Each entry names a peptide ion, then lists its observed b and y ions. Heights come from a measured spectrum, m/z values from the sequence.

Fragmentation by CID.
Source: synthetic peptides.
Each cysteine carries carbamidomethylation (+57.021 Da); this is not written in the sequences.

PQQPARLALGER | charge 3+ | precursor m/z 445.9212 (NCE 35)
175.1190 8 y(1)
181.0951 1 y(3)++
226.1186 18 b(2)
237.6372 1 y(4)++
273.1557 1 y(5)++
304.1616 2 y(2)
339.6877 2 b(6)++
354.1772 14 b(3)
361.1830 5 y(3)
396.2298 3 b(7)++
407.7483 7 y(7)++
431.7483 9 b(8)++
451.2299 1 b(4)
474.2671 6 y(4)
491.7932 41 y(9)++
516.8011 2 b(10)++
522.2671 2 b(5)
545.3042 100 y(5)
555.8226 82 y(10)++
581.3224 10 b(11)++
619.8518 47 y(11)++
658.3882 2 y(6)
678.3682 1 b(6)
791.4523 1 b(7)
814.4894 1 y(7)
862.4894 1 b(8)
975.5734 1 b(9)
1032.5948 1 b(10)

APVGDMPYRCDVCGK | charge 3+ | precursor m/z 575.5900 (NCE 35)
169.0972 2 b(2)
204.1343 1 y(2)
232.1203 1 y(4)++
268.1656 5 b(3)
289.6338 1 y(5)++
325.1870 2 b(4)
364.1649 2 y(3)
440.2140 4 b(5)
463.2333 7 y(4)
494.2395 4 b(9)++
529.2313 3 y(8)++
571.2545 1 b(6)
577.7577 1 y(9)++
578.2603 1 y(5)
631.7682 5 b(11)++
643.2780 28 y(10)++
668.3073 5 b(7)
681.3025 2 b(12)++
700.7914 13 y(11)++
729.3021 96 y(12)++
738.2909 3 y(6)
761.3178 4 b(13)++
778.8364 100 y(13)++
789.8286 7 b(14)++
827.3627 11 y(14)++
831.3705 1 b(8)
894.3920 1 y(7)
1057.4553 1 y(8)
1154.5082 1 y(9)

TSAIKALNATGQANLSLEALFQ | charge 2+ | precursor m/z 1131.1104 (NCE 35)
373.2082 7 b(4)
407.2289 9 y(3)
478.2660 14 y(4)
501.3031 7 b(5)
572.3402 16 b(6)
607.3086 14 y(5)
614.3383 4 b(13)++
671.3597 4 b(14)++
685.4243 41 b(7)
720.3926 14 y(6)
771.4177 7 b(16)++
799.4672 35 b(8)
807.4247 29 y(7)
827.9598 10 b(17)++
870.5043 48 b(9)
920.5088 35 y(8)
927.9996 35 b(19)++
945.0100 16 y(18)++
971.5520 44 b(10)
984.5416 100 b(20)++
1001.5520 36 y(19)++
1028.5735 25 b(11)
1034.5516 31 y(9)
1037.0706 18 y(20)++
1080.5865 12 y(21)++
1105.5887 22 y(10)
1156.6321 36 b(12)
1227.6692 46 b(13)
1233.6473 12 y(11)
1290.6688 42 y(12)
1341.7122 27 b(14)
1391.7166 38 y(13)
1454.7961 78 b(15)
1462.7537 32 y(14)
1541.8282 26 b(16)
1576.7965 34 y(15)
1654.9122 36 b(17)
1689.8806 9 y(16)
1760.9177 12 y(17)
1783.9548 36 b(18)
1854.9919 27 b(19)
1889.0127 6 y(18)
1968.0760 27 b(20)

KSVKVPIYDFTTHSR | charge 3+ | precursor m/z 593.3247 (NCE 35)
175.1190 3 y(1)
200.1086 1 y(3)++
216.1343 1 b(2)
222.1525 1 b(4)++
250.6324 4 y(4)++
262.1510 8 y(2)
301.1562 5 y(5)++
315.2027 3 b(3)
320.2130 2 b(6)++
374.6905 15 y(6)++
376.7551 4 b(7)++
399.2099 16 y(3)
432.2039 8 y(7)++
443.2976 6 b(4)
458.2867 5 b(8)++
500.2576 30 y(4)
513.7356 14 y(8)++
515.8002 13 b(9)++
542.3661 10 b(5)
570.2776 6 y(9)++
589.3344 1 b(10)++
601.3052 33 y(5)
618.8040 25 y(10)++
639.4188 6 b(6)
639.8583 6 b(11)++
668.3383 23 y(11)++
690.3821 6 b(12)++
732.3857 18 y(12)++
748.3737 27 y(6)
752.5029 10 b(7)
758.9116 5 b(13)++
781.9199 14 y(13)++
802.4276 12 b(14)++
825.4359 100 y(14)++
863.4006 27 y(7)
915.5662 7 b(8)
1026.4640 14 y(8)
1030.5931 6 b(9)
1139.5480 1 y(9)
1177.6616 1 b(10)
1236.6007 18 y(10)
1278.7092 1 b(11)
1335.6692 1 y(11)
1379.7570 1 b(12)
1463.7642 1 y(12)

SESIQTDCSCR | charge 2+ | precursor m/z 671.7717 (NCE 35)
217.0819 9 b(2)
304.1139 11 b(3)
335.1496 5 y(2)
349.1233 1 y(5)++
417.1980 10 b(4)
422.1816 16 y(3)
463.6764 14 y(7)++
520.2184 7 y(8)++
545.2566 17 b(5)
563.7344 43 y(9)++
582.2123 25 y(4)
628.2557 11 y(10)++
646.3043 9 b(6)
697.2392 42 y(5)
761.3312 10 b(7)
798.2869 94 y(6)
921.3618 5 b(8)
926.3455 100 y(7)
1008.3939 2 b(9)
1039.4296 12 y(8)
1126.4615 22 y(9)
1168.4246 3 b(10)

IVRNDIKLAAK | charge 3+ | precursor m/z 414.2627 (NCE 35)
147.1128 2 y(1)
185.1341 2 b(3)++
201.6392 1 y(4)++
213.1598 1 b(2)
218.1499 2 y(2)
242.1555 3 b(4)++
265.6867 3 y(5)++
289.1870 3 y(3)
299.6690 3 b(5)++
322.2287 100 y(6)++
356.2110 1 b(6)++
369.2609 1 b(3)
379.7422 1 y(7)++
402.2711 22 y(4)
420.2585 1 b(7)++
436.7636 1 y(8)++
476.8005 3 b(8)++
483.3038 1 b(4)
512.3191 5 b(9)++
514.8142 4 y(9)++
530.3661 11 y(5)
547.8376 4 b(10)++
564.3484 7 y(10)++
598.3307 58 b(5)
643.4501 1 y(6)
711.4148 8 b(6)
758.4771 1 y(7)
839.5098 1 b(7)
872.5200 1 y(8)
952.5938 1 b(8)
1023.6309 1 b(9)

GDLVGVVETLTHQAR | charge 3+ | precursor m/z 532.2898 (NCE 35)
173.0557 1 b(2)
175.1190 1 y(1)
246.1561 1 y(2)
256.1404 1 y(4)++
286.1397 7 b(3)
306.6642 1 y(5)++
363.2063 1 y(6)++
374.2146 1 y(3)
385.2082 10 b(4)
413.7301 3 y(7)++
442.2296 1 b(5)
478.2514 3 y(8)++
511.2736 1 y(4)
541.2980 1 b(6)
577.3198 6 y(10)++
605.8306 100 y(11)++
611.3273 1 b(12)++
612.3212 1 y(5)
640.3665 1 b(7)
655.3647 31 y(12)++
675.3566 1 b(13)++
711.9068 13 y(13)++
725.4053 1 y(6)
769.4091 1 b(8)
769.4203 1 y(14)++
826.4530 1 y(7)
870.4567 1 b(9)
955.4955 1 y(8)
983.5408 1 b(10)
1084.5885 1 b(11)

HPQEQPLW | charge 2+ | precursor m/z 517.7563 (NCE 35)
205.0972 29 y(1)
235.1190 2 b(2)
310.6430 1 b(5)++
318.1812 1 y(2)
359.1694 10 b(6)++
363.1775 1 b(3)
415.2340 52 y(3)
492.2201 16 b(4)
543.2925 1 y(4)
620.2787 47 b(5)
672.3351 1 y(5)
717.3315 1 b(6)
800.3937 2 y(6)
830.4155 100 b(7)
897.4465 1 y(7)

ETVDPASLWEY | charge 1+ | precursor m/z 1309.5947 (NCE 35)
445.1929 2 b(4)
497.2031 4 y(3)
542.2457 1 b(5)
610.2871 2 y(4)
613.2828 14 b(6)
697.3192 3 y(5)
700.3148 12 b(7)
768.3563 2 y(6)
813.3989 96 b(8)
865.4091 75 y(7)
980.4360 21 y(8)
999.4782 81 b(9)
1079.5044 4 y(9)
1128.5208 100 b(10)
1180.5521 1 y(10)